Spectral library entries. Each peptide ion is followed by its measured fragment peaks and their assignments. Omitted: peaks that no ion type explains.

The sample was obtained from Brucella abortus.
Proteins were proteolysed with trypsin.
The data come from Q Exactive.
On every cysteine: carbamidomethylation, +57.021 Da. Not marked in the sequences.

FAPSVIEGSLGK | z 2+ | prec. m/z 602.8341
120.08  98 [imm(F)], 129.10  14 [y1-H2O], 130.09  5 [y1-NH3], 147.11  6 [y1], 186.12  5 [y2-H2O], 191.12  55 [a2], 204.14  27 [y2], 219.11  18 [b2], 266.15  41 [internal PSV-H2O], 284.16  34 [internal PSV],
300.16  5 [internal IEG], 317.22  12 [y3], 397.25  9 [internal PSVI], 399.22  4 [internal VIEG], 404.25  9 [y4], 461.27  45 [y5], 493.78  74 [y10^2+], 572.30  6 [y6-H2O], 590.32  65 [y6], 703.40  92 [y7],
802.47  67 [y8], 871.49  11 [y9-H2O], 889.50  100 [y9], 986.55  60 [y10]
Posterior probability: 99%